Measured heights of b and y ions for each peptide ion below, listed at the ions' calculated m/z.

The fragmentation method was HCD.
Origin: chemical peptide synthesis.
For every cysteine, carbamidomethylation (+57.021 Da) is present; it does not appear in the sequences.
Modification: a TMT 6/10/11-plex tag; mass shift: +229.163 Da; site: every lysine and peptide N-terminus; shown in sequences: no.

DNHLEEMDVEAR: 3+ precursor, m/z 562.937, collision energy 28
175.1190, 9 <y1>;
246.1561, 39 <y2>;
298.6531, 100 <b3++>;
345.1971, 17 <b1>;
355.1952, 43 <b4++>;
375.1987, 9 <y3>;
419.7165, 68 <b5++>;
459.2401, 27 <b2>;
474.2671, 26 <y4>;
484.2378, 53 <b6++>;
546.2555, 2 <y9++>;
549.7580, 5 <b7++>;
589.2940, 30 <y5>;
596.2990, 89 <b3>;
607.2715, 32 <b8++>;
614.7850, 1 <y10++>;
656.8057, 4 <b9++>;
671.8065, 5 <y11++>;
709.3831, 7 <b4>;
720.3345, 25 <y6>;
721.3270, 21 <b10++>;
838.4257, 2 <b5>;
849.3771, 36 <y7>;
967.4683, 1 <b6>;
978.4197, 46 <y8>;
1091.5038, 5 <y9>

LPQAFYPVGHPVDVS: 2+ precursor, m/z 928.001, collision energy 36
205.1183, 3 <y2>;
320.1452, 4 <y3>;
343.2543, 100 <b1>;
419.2137, 2 <y4>;
440.3070, 3 <b2>;
516.2664, 28 <y5>;
568.3656, 17 <b3>;
639.4027, 41 <b4>;
653.3253, 4 <y6>;
670.3716, 12 <b10++>;
710.3468, 4 <y7>;
718.8980, 3 <b11++>;
768.4323, 3 <b12++>;
786.4711, 61 <b5>;
825.9457, 10 <b13++>;
906.4680, 7 <y9>;
949.5345, 61 <b6>;
1046.5873, 3 <b7>;
1069.5312, 2 <y10>;
1145.6556, 11 <b8>;
1202.6771, 20 <b9>;
1339.7361, 3 <b10>;
1512.7482, 2 <y14>

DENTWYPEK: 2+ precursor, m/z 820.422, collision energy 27
345.1971, 15 <b1>;
376.2757, 30 <y1>;
474.2397, 17 <b2>;
505.3183, 3 <y2>;
588.2827, 11 <b3>;
602.3711, 100 <y3>;
689.3303, 19 <b4>;
765.4344, 37 <y4>;
875.4097, 32 <b5>;
951.5137, 12 <y5>;
1038.4730, 43 <b6>;
1052.5614, 7 <y6>;
1166.6044, 6 <y7>;
1264.5684, 5 <b8>;
1295.6470, 4 <y8>

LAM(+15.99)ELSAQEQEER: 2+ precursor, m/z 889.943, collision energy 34
175.1190, 67 <y1>;
304.1616, 67 <y2>;
343.2543, 100 <b1>;
414.2914, 67 <b2>;
561.2627, 33 <y4>;
690.3694, 11 <b4>;
803.4534, 11 <b5>;
889.4010, 22 <y7>;
976.4330, 22 <y8>;
1089.5171, 33 <y9>;
1218.5597, 22 <y10>

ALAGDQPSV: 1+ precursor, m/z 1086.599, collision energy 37
205.1183, 5 <y2>;
301.2073, 71 <b1>;
302.1711, 12 <y3>;
414.2914, 60 <b2>;
485.3285, 32 <b3>;
542.3500, 13 <b4>;
657.3769, 100 <b5>;
785.4355, 19 <b6>;
882.4882, 1 <b7>;
969.5203, 1 <b8>

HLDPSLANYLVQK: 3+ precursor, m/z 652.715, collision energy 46
240.6602, 1 <b2++>;
298.1737, 32 <b3++>;
346.7001, 9 <b4++>;
367.2291, 33 <b1>;
376.2757, 39 <y1>;
390.2161, 19 <b5++>;
446.7581, 3 <b6++>;
480.3132, 17 <b2>;
482.2767, 2 <b7++>;
504.3343, 36 <y2>;
595.3401, 100 <b3>;
603.4027, 27 <y3>;
620.8298, 1 <b9++>;
692.3929, 2 <b4>;
716.4868, 7 <y4>;
779.4249, 22 <b5>;
879.5501, 1 <y5>;
892.5090, 5 <b6>;
963.5461, 5 <b7>;
1077.5890, 5 <b8>

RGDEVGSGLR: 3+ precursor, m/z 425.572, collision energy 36
175.1190, 76 <y1>;
193.6393, 6 <b1++>;
222.1500, 3 <b2++>;
279.6635, 100 <b3++>;
288.2030, 3 <y2>;
344.1848, 27 <b4++>;
345.2245, 9 <y3>;
386.2713, 4 <b1>;
393.7190, 6 <b5++>;
422.2297, 8 <b6++>;
432.2565, 14 <y4>;
465.7458, 14 <b7++>;
489.2780, 59 <y5>;
494.2565, 35 <b8++>;
550.7985, 8 <b9++>;
558.3197, 4 <b3>;
588.3464, 20 <y6>;
687.3623, 4 <b4>;
717.3890, 23 <y7>;
889.4374, 5 <y9>;
930.4843, 3 <b7>;
987.5057, 5 <b8>